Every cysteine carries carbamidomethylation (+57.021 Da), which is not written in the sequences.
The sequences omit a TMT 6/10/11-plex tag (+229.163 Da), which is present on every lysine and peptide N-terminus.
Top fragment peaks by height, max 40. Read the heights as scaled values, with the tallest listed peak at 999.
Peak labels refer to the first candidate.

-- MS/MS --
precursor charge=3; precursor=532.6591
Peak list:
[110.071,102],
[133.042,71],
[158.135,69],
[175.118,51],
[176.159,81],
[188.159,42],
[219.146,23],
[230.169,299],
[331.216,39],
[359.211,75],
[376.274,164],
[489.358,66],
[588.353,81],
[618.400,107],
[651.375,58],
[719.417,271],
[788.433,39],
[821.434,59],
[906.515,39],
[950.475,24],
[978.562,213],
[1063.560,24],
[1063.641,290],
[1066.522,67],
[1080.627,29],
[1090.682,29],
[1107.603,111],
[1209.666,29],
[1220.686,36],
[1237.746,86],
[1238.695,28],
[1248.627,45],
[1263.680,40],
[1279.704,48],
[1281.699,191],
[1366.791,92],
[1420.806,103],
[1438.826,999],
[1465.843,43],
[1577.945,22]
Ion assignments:
- cleaved tag, 230.169
- b4, 978.562
- y1, 376.274
- b5, 1107.603
- y3, 618.400
- y6, 1237.746
- b1, 359.211
- y2, 489.358
- a1, 331.216
- b6, 1220.686
- y5, 1090.682
Peptide matches:
1. EFKDEIK - confident, 99%
Molecular formula: C65[13C]12H125N12[15N]3O20
Calculated monoisotopic mass: 1594.9539 Da
Mass error: +1.0 ppm
Bond coverage: 5 of 6
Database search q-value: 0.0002
Neutral mass: 1594.955 Da

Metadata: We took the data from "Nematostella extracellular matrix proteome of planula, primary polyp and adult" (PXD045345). The sample originates from Nematostella vectensis. Recorded for this sample: material: decellularized mesoglea (extracellular matrix). Digested with trypsin. The instrument was Q Exactive.